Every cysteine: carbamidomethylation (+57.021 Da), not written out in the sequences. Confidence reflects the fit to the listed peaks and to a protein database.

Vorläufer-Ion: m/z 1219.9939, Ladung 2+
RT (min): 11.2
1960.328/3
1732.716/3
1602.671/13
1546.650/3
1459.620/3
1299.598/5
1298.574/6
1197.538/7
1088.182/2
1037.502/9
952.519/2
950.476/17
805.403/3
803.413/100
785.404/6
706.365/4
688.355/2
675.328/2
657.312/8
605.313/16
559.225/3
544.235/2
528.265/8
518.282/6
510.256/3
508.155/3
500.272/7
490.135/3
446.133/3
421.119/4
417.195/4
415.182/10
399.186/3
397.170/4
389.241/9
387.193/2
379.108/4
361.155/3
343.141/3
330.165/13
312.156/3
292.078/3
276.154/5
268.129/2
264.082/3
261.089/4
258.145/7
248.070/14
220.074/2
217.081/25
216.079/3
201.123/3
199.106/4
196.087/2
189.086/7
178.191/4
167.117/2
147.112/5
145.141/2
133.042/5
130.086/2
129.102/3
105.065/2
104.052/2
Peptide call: SELSCMEGSCTCSFPTSELEK
Reliability: 0.99
Modifications: only the fixed ones
Calculated mass: 2437.9746 Da
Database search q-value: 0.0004
Measured neutral mass: 2437.973 Da
Fragment matches: 104.05 = M immonium; 129.10 = y1-H2O; 130.09 = y1-NH3; 133.04 = C(cam) immonium; 147.11 = y1; 189.09 = a2; 199.11 = int(PT); 201.12 = int(LS); 217.08 = b2; 220.07 = int(SC-CO); 248.07 = int(SC); 258.15 = y2-H2O; 261.09 = int(ME); 264.08 = int(CM-CO); 276.15 = y2; 292.08 = int(CM); 312.16 = b3-H2O; 330.17 = b3; 343.14 = int(LSC-H2O); 361.16 = int(LSC); 379.11 = int(SCM); 389.24 = y3; 399.19 = b4-H2O; 415.18 = int(PTSE); 417.20 = b4; 421.12 = int(CME); 500.27 = y4-H2O; 508.16 = int(SCME); 518.28 = y4; 528.27 = int(PTSEL); 559.23 = b5-H2O; 605.31 = y5; 688.36 = y6-H2O; 706.37 = y6; 785.40 = y7-H2O; 803.41 = y7; 950.48 = y8; 1037.50 = y9; 1197.54 = y10; 1298.57 = y11; 1602.67 = y14

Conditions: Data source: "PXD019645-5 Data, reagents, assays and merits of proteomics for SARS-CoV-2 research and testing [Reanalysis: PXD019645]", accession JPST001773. The peptides come from proteins digested with trypsin. The peptides were measured on Orbitrap Fusion Lumos.